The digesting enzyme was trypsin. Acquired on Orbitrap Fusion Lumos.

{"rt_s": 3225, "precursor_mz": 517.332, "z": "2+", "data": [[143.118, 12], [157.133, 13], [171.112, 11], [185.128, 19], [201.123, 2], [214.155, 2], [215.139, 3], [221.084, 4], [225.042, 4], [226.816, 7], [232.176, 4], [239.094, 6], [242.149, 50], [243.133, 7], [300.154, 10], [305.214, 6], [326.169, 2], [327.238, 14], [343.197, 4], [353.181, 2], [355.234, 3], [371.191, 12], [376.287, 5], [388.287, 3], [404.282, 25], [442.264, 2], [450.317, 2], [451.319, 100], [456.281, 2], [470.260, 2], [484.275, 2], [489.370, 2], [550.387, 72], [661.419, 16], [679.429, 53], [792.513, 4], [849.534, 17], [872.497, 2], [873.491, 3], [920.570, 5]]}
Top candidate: IAGLEVK[+304.2071] (0.99)
Modifications: a TMTpro tag on K7; Elemental formula: C41[13C]7H85N9[15N]2O13; Calculated monoisotopic mass: 1032.6504 Da; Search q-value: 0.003; Measured neutral mass: 1032.649 Da
Labelled peaks:
451.32: y1
550.39: y2
679.43: y3
242.15: b3
185.13: b2
849.53: y5
661.42: y3-H2O
327.24: a4
157.13: a2
143.12: int GL-CO
371.19: int AGLE
171.11: int GL
300.15: int GLE
243.13: int LE
305.21: cleaved tag
920.57: y6
792.51: y4
215.14: int LE-CO
355.23: b4
214.16: a3
456.28: a5
484.28: b5